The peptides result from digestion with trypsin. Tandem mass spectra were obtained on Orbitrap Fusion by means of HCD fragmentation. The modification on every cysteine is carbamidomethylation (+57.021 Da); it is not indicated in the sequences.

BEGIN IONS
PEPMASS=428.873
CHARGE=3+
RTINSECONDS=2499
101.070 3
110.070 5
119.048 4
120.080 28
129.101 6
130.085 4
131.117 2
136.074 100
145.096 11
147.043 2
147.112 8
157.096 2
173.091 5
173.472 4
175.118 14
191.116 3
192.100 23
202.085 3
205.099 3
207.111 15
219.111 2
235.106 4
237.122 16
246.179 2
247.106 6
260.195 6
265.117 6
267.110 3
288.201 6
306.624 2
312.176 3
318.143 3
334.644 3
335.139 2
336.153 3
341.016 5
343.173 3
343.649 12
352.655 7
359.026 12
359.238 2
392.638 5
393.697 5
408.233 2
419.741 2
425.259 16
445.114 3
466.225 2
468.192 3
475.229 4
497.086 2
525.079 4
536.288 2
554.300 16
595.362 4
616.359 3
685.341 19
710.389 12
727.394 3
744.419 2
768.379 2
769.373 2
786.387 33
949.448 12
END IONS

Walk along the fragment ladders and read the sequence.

The precursor is at m/z 428.873, its charge is 3+, and its neutral mass is 1283.597 Da.

With water plus a proton (19.018) as the starting point, the y ladder from the C-terminus reads:
y1 175.118: +156.100 = R
y2 288.201: +113.083 = L/I
y3 425.259: +137.058 = H
y4 554.300: +129.041 = E
y5 685.341: +131.041 = M
y6 786.387: +101.046 = T
y7 949.448: +163.061 = Y
From the last y ion up to MH+: 335.16 = residues left unassigned

b series, N-terminal end first, starting from the mass of a proton (1.007):
b2 265.117: +264.110 = a gap that may be T + Y (this step gives no order)
b3 336.153: +71.036 = A

Putting the steps together: [264.110]AYTMEHLR. This is not a full sequence. Leu and Ile weigh the same, so both are written L.

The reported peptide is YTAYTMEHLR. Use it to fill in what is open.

264.110: YT, 264.111 by calculation
Calculated mass 1283.597 Da; observed 1283.597 Da.

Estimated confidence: 0.99
Ions assigned: 175.12: y1, 288.20: y2, 425.26: y3, 554.30: y4, 685.34: y5, 343.17: y5(2+), 786.39: y6, 393.70: y6(2+), 949.45: y7, 475.23: y7(2+), 265.12: b2, 336.15: b3, 408.23: y3-NH3, 536.29: y4-H2O, 768.38: y6-H2O, 466.23: y7-H2O(2+), 247.11: b2-H2O, 318.14: b3-H2O, 237.12: a2, 145.10: internal TA-CO, 173.09: internal TA, 207.11: internal AY-CO, 235.11: internal AY, 110.07: immonium H, 136.07: immonium Y